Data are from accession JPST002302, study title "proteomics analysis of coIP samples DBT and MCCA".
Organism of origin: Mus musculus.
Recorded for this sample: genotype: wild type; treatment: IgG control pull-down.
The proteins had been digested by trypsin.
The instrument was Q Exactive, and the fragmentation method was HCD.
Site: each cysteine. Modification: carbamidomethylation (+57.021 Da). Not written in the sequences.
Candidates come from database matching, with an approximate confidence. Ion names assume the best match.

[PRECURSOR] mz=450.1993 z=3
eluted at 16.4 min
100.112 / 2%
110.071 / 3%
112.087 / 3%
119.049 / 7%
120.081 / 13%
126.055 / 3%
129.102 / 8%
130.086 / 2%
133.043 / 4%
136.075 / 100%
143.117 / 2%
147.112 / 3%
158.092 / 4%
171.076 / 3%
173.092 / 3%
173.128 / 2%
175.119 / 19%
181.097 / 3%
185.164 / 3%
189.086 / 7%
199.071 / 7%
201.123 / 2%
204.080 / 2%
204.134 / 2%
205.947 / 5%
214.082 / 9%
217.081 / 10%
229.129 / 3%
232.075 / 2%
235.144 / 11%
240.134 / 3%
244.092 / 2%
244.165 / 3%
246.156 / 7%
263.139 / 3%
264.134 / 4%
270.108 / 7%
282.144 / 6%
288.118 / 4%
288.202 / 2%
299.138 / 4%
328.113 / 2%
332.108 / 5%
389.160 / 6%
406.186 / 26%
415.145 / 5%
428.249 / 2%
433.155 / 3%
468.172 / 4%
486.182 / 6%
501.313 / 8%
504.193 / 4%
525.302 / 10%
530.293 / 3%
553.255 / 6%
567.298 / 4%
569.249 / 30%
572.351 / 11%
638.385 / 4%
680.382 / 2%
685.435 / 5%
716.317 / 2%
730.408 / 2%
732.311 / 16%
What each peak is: y1+ (175.119) | y2+ (246.156) | y3+ (406.186) | y4+ (569.249) | y5+ (732.311) | b2+ (217.081) | b3+ (332.108) | b4+ (433.155) | b5+ (504.193) | y1-NH3+ (158.092) | y2-NH3+ (229.129) | y3-NH3+ (389.160) | b2-H2O+ (199.071) | b4-H2O+ (415.145) | b5-H2O+ (486.182) | a2+ (189.086) | internal TA (173.092) | internal CA-CO (204.080) | internal CA (232.075) | internal DTA-H2O (270.108) | internal DTA (288.118) | imm. R-NH3 (112.087) | imm. C(cam) (133.043) | imm. Y (136.075)
Peptide call: SEDTALYYCAR (50%); or SEDTAIYYCAR (50%)
The I/L forms fit the peaks equally well.
Precursor neutral mass: 1347.576 Da